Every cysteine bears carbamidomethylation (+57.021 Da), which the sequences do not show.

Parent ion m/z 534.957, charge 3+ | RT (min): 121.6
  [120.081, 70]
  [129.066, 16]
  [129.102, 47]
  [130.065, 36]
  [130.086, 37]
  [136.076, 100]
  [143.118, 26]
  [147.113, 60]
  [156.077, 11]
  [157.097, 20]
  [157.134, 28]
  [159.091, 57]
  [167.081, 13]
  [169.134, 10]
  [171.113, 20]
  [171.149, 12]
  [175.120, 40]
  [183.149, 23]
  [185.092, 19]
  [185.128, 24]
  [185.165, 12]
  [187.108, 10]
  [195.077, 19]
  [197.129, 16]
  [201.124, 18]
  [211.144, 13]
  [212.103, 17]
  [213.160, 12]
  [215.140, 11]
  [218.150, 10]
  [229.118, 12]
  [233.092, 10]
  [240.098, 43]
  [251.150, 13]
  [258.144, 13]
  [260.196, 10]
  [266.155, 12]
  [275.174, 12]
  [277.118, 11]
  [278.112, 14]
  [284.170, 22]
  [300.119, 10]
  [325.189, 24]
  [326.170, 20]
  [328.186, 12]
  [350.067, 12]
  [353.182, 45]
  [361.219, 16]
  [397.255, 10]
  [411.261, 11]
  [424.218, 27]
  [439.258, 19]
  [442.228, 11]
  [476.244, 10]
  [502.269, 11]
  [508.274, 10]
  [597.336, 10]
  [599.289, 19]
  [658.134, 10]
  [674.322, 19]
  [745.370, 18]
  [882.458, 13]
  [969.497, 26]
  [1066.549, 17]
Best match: (-17.03)-QQIAIPSDGIAEIHK
Match probability: 99%
Modifications: cyclisation to pyroglutamate on the N-terminus | Chemical formula: C71H115N19O23 | Stretches of unproven order: Q1-Q2, D8-I10, A11-E12
Assigned peaks:
- y1-H2O, 129.10
- y1-NH3, 130.09
- y1, 147.11
- a2, 212.10
- b2, 240.10
- y2, 284.17
- internal PSD, 300.12
- a3, 325.19
- b3, 353.18
- y3, 397.26
- b4, 424.22
- y9-H2O(2+), 476.24
- y5, 597.34
- y8, 882.46
- y9, 969.50
- y10, 1066.55

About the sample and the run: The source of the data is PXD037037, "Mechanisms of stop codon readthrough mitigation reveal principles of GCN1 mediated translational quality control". The study's record names Caenorhabditis elegans and Homo sapiens. Digest: trypsin. MS/MS on Q Exactive HF, fragmentation by HCD.